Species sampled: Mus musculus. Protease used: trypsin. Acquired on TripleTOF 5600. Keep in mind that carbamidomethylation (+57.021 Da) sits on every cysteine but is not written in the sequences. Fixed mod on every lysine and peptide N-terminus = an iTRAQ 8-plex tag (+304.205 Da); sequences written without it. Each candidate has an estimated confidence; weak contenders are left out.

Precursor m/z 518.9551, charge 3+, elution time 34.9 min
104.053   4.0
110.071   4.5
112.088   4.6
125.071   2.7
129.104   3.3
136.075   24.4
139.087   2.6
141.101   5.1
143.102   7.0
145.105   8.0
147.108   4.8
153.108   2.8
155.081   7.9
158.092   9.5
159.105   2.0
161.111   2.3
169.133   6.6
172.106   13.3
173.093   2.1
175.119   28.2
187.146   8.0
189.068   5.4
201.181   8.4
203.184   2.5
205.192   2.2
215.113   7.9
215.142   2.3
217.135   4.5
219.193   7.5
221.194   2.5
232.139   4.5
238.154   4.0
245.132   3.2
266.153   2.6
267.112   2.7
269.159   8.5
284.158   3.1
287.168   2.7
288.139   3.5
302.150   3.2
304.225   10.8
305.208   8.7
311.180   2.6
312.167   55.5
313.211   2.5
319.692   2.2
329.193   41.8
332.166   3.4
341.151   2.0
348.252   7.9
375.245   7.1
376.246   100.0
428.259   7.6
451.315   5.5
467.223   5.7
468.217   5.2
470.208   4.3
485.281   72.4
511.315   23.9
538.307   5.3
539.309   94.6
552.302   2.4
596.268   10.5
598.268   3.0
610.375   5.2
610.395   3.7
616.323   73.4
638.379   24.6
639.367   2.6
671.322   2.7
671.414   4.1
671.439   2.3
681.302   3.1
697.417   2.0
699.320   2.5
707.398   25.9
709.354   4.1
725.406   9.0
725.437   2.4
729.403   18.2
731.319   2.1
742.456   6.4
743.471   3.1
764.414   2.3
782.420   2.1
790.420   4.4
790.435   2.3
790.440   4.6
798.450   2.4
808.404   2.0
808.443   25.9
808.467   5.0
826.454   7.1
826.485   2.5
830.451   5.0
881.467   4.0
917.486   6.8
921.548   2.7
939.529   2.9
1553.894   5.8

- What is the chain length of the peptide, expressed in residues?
  Residue count: 12.

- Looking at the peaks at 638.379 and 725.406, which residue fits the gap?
  The interval measures 87.027 and matches serine (S), residue mass 87.032.

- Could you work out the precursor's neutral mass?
  Using (m/z − 1.00728) × 3, the mass is 1553.843 Da.

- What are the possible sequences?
  1. AYVSTLMGVPGR - very high, 99%

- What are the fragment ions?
  immonium M 104.05, immonium R-NH3 112.09, immonium Y 136.08, PG internal 155.08, y1-NH3 158.09, y1 175.12, MG internal 189.07, y2-NH3 215.11, LM-CO internal 217.14, y2 232.14, LM internal 245.13, LMG internal 302.15, y3-H2O 311.18, y3-NH3 312.17, y3 329.19, a1 348.25, b1 376.25, y4 428.26, y5 485.28, a2 511.32, b2 539.31, a3 610.40, y6 616.32, b3 638.38, a4 697.42, b4-H2O 707.40, b4 725.41, y7 729.40, b5-H2O 808.44, b5 826.45, y8 830.45, y9 917.49, b6 939.53

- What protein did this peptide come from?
  Eukaryotic translation initiation factor 3 subunit F (Eif3f, Q9DCH4), residues 219 to 230.

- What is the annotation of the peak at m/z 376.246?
  The peak at m/z 376.246 comes from b1, that is, the first residue (A), charge 1+.

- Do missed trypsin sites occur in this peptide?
  No missed sites.